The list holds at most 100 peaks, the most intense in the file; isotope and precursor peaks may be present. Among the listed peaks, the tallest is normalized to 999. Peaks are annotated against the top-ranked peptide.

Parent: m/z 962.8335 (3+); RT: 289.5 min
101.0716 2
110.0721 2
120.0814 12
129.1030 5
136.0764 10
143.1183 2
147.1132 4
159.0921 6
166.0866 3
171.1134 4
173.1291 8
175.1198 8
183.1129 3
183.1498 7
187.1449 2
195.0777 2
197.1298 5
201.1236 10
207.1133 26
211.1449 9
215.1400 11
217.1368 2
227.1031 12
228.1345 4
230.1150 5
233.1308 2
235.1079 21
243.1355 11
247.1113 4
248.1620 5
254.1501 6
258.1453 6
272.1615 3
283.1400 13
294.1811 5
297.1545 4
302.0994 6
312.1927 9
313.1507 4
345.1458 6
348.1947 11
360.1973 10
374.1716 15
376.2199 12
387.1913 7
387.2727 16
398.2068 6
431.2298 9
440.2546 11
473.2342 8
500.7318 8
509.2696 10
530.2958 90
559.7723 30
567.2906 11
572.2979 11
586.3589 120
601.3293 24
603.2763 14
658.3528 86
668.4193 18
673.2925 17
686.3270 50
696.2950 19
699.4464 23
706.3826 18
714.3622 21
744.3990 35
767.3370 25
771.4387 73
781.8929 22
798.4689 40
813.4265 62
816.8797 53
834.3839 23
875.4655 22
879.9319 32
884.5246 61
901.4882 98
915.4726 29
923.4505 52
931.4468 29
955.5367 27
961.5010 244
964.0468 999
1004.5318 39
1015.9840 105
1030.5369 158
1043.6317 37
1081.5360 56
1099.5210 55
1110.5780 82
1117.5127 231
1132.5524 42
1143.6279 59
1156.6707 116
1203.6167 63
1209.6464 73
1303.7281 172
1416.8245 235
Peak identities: y(1)+ = 147.1132; y(2)+ = 248.1620; y(5)+ = 530.2958; y(6)+ = 601.3293; y(7)+ = 658.3528; y(8)+ = 771.4387; y(9)+ = 884.5246; y(11)+ = 1156.6707; y(12)+ = 1303.7281; y(13)+ = 1416.8245; b(2)+ = 235.1079; b(3)+ = 348.1947; y(1)-H2O+ = 129.1030; b(4)-H2O+ = 431.2298; a(2)+ = 207.1133; int ITG-H2O = 254.1501; int ITG = 272.1615; int APN = 283.1400; int DDA = 302.0994; Imm-Q = 101.0716; Imm-F = 120.0814; Imm-Y = 136.0764
Proposed peptide: SFITGYSATQDDAIIFSK[Carbamidomethyl]LLGAPNATK - favoured, 75%
Precursor neutral mass: 2885.479 Da

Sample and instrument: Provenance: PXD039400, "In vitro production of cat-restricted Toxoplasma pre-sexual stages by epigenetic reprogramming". The study's record names Homo sapiens and Toxoplasma gondii RH. Infected human fibroblasts were lysed in cell lysis buffer. Proteins were stacked on a NuPAGE gel and digested in-gel with trypsin. NanoLC-MS/MS used a 200 cm µPAC column, a 360-min gradient and a Q Exactive HF. Recorded for this sample: strain: RH AP2XII-1 mAID / AP2XI-2 mAID; material: infected human foreskin fibroblast cells; genotype: AP2XII-1 and AP2XI-2 conditional double knockdown (auxin-inducible degron); treatment: indole-3-acetic acid (AP2 depletion); time: 48 h; medium: DMEM with 10% fetal bovine serum. Digested with trypsin. Instrument of acquisition: Q Exactive HF.